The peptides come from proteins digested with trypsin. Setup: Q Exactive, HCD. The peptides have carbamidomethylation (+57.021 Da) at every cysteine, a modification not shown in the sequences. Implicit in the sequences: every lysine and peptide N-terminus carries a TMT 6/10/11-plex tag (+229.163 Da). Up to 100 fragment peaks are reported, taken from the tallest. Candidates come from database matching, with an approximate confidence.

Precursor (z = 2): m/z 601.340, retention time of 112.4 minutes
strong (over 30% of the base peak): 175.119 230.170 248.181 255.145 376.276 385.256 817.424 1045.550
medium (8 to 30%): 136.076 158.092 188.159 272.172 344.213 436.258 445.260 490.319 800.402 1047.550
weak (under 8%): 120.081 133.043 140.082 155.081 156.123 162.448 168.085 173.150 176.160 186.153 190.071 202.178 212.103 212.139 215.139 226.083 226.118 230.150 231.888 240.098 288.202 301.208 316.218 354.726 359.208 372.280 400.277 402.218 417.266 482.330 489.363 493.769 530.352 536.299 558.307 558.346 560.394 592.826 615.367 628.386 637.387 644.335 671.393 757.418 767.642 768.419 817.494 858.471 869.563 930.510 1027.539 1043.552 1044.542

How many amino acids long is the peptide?
Residue count: 9.

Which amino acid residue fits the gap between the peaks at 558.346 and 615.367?
The residue matching the gap of 57.021 is glycine (G), residue mass 57.021.

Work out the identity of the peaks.
175.119 -> y1 +R, 272.172 -> y2 +P, 385.256 -> y3 +L, 644.335 -> y6 +GSD, 757.418 -> y7 +L, 858.471 -> y8 +T, 344.213 -> b1 +N, 445.260 -> b2 +T, 558.346 -> b3 +L, 615.367 -> b4 +G, 817.424 -> b6 +SD, 930.510 -> b7 +L, 158.092 -> y1-NH3, 255.145 -> y2-NH3, 800.402 -> b6-NH3, 316.218 -> a1, 417.266 -> a2, 530.352 -> a3, 592.826 -> parent-NH3(2+), 215.139 -> int(TL), 230.170 -> whole tag

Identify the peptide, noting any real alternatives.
{"NTLGSDLPR": "near certain"}

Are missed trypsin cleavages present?
No site was missed.